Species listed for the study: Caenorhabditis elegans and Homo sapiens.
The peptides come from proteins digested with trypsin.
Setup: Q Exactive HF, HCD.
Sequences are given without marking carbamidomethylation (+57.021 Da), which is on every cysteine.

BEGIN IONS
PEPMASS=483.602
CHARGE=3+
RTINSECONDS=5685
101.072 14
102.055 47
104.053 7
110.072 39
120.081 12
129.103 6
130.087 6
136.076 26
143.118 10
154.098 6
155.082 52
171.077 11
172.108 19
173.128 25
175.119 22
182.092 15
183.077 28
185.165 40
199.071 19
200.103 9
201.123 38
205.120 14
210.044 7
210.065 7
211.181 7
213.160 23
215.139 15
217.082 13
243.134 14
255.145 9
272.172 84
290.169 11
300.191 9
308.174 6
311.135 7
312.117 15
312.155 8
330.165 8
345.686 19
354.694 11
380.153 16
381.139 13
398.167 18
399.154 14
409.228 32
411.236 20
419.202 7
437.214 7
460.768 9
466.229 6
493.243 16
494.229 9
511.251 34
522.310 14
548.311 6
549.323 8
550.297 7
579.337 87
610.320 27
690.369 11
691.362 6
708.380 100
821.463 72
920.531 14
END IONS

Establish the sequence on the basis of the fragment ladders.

Neutral mass 1447.784 Da (precursor m/z 483.602, 3+).

y series (read from the C-terminus; start 19.018, water plus a proton):
y1 175.119: +156.101 = R
y2 272.172: +97.053 = P
y3 409.228: +137.056 = H
y4 522.310: +113.082 = L/I
y5 579.337: +57.027 = G
y6 708.380: +129.043 = E
y7 821.463: +113.083 = L/I
y8 920.531: +99.068 = V
Subtracting the last y ion from MH+: 528.26 = a stretch of undetermined residues

That gives {528.26}VLEGLHPR; these steps do not settle the rest. L = Leu or Ile.

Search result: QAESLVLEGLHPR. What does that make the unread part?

528.26: QAESL, 528.254 by calculation
The peptide's calculated mass is 1447.778 Da.

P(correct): 0.99
Peak labels:
175.119: y1
272.172: y2
409.228: y3
205.120: y3^2
522.310: y4
579.337: y5
290.169: y5^2
708.380: y6
354.694: y6^2
821.463: y7
411.236: y7^2
920.531: y8
460.768: y8^2
200.103: b2
255.145: y2-NH3
690.369: y6-H2O
345.686: y6-H2O^2
182.092: b2-H2O
183.077: b2-NH3
311.135: b3-H2O
312.117: b3-NH3
398.167: b4-H2O
399.154: b4-NH3
511.251: b5-H2O
610.320: b6-H2O
101.072: a1
172.108: a2
173.128: SL-CO internal
185.165: LV-CO internal
199.071: ES-H2O internal
201.123: SL internal
213.160: LV internal
215.139: LE-CO internal
217.082: ES internal
243.134: LE internal
300.191: SLV internal
308.174: GLH internal
312.155: ESL-H2O internal
330.165: ESL internal
437.214: EGLH internal
102.055: Imm-E
110.072: Imm-H